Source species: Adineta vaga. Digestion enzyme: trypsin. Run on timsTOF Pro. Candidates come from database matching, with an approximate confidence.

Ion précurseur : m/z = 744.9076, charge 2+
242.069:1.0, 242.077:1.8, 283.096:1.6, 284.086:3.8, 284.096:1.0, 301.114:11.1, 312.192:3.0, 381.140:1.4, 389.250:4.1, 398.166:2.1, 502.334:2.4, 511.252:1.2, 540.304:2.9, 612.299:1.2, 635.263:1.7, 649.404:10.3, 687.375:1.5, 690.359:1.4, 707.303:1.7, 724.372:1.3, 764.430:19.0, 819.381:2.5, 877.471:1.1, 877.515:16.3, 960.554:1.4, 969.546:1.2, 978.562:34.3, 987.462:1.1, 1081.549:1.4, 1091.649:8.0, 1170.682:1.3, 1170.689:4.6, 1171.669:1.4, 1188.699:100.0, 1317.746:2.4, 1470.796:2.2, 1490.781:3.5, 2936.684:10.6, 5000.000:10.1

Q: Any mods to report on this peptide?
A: None to report.

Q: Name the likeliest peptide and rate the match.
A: NGEPITLDFITIR
Match confidence: near certain

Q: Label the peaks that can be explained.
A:
284.086: b3-NH3
301.114: b3
312.192: PIT internal
381.140: b4-NH3
389.250: y3
398.166: b4
502.334: y4
511.252: b5
540.304: PITLD internal
612.299: b6
649.404: y5
687.375: PITLDF internal
764.430: y6
877.515: y7
960.554: y8-H2O
978.562: y8
1091.649: y9
1170.689: y10-H2O
1171.669: y10-NH3
1188.699: y10
1317.746: y11

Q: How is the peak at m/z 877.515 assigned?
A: Ion: y7. m/z: 877.515. Corresponds to the last 7 residues (LDFITIR), charge 1+.

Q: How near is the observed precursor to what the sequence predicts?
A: Error +1.5 ppm vs. calculated m/z 744.9065.

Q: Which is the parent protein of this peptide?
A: Small nuclear ribonucleoprotein Sm D1 (EDS130_LOCUS9624, A0A815ZTF2, Adineta ricciae), residues 49 to 61 (other genes whose proteins hold it: 7).